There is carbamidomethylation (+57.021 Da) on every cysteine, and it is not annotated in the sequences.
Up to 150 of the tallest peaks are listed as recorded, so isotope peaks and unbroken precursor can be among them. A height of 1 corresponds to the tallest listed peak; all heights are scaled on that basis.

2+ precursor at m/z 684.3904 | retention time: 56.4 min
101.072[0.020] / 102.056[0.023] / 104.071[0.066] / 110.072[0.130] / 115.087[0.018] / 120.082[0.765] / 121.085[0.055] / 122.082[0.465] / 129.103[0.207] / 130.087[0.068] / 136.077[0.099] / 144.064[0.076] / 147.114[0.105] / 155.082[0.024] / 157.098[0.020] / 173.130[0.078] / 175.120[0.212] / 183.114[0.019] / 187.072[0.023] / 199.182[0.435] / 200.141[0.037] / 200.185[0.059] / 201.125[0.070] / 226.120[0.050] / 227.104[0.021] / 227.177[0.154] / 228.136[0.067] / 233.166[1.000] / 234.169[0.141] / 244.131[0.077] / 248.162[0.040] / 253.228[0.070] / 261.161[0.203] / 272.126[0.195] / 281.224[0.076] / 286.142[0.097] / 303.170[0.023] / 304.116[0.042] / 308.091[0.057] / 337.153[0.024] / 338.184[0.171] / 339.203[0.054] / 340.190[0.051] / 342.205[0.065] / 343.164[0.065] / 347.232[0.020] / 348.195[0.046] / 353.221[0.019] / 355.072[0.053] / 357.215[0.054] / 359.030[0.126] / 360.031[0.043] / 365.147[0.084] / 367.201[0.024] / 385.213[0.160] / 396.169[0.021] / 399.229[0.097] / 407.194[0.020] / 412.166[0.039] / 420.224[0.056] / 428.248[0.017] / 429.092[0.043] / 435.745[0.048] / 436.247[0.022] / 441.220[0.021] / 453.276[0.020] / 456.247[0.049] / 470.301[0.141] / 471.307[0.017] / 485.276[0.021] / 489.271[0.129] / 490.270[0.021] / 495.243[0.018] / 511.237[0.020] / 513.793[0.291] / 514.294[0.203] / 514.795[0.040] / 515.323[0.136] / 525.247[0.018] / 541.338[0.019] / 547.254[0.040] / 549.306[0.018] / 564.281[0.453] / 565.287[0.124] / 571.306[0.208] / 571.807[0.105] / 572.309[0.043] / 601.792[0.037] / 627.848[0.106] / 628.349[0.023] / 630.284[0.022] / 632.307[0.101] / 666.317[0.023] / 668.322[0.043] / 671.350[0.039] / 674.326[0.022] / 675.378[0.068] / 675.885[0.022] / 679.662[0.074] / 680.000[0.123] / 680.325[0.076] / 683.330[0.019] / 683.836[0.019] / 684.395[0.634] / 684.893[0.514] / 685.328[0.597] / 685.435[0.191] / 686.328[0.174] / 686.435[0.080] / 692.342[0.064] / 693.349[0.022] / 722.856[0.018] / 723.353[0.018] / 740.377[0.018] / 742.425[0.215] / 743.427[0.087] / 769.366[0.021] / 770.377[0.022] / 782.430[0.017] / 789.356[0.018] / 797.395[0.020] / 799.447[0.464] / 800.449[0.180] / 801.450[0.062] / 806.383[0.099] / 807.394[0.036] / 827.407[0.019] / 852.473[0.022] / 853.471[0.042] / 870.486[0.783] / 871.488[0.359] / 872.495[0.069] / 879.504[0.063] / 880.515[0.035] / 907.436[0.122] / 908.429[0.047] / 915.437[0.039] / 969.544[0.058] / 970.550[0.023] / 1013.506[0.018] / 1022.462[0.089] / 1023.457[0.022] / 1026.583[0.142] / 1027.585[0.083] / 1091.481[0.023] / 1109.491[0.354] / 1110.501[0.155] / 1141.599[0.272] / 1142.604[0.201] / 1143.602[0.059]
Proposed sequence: LIDGVAGPRPGSTK
Confidence in the match: 0.99
Calculated mass: 1366.7569 Da; Precursor mass error: +6.9 ppm; Matched intensity: 46%; Bonds covered: 10 of 13; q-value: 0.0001
Peak labels: 129.10 (y1-18), 130.09 (y1-17), 147.11 (y1), 199.18 (a2), 200.19 (a2 M+1), 226.12 (int(AGP)), 227.18 (b2), 228.14 (int(GVA)), 248.16 (y2), 272.13 (int(DGV)), 286.14 (int(IDG)), 342.21 (b3), 343.16 (int(DGVA)), 385.21 (int(IDGV)), 399.23 (b4), 435.75 (y9(2+)), 436.25 (y9(2+) M+1), 485.28 (y10(2+)), 489.27 (y5), 513.79 (y11(2+)), 514.29 (y11(2+) M+1), 514.80 (y11(2+) M+2), 571.31 (y12(2+)), 571.81 (y12(2+) M+1), 572.31 (y12(2+) M+2), 627.85 (y13(2+)), 628.35 (y13(2+) M+1), 675.38 (prec-18(2+)), 675.89 (prec-18(2+) M+1), 684.40 (prec(2+)), 684.89 (prec(2+) M+1), 742.43 (y7), 743.43 (y7 M+1), 799.45 (y8), 800.45 (y8 M+1), 801.45 (y8 M+2), 852.47 (y9-18), 870.49 (y9), 871.49 (y9 M+1), 872.50 (y9 M+2), 879.50 (b9), 880.52 (b9 M+1), 969.54 (y10), 970.55 (y10 M+1), 1026.58 (y11), 1027.59 (y11 M+1), 1141.60 (y12), 1142.60 (y12 M+1), 1143.60 (y12 M+2)

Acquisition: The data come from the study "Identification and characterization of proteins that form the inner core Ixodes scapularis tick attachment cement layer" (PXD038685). Species in the dataset: Ixodes scapularis and Oryctolagus cuniculus. The sample: extract: urea protein extract, trypsin digest. Peptides were produced with trypsin as the protease. Mass spectrometer: Q Exactive HF.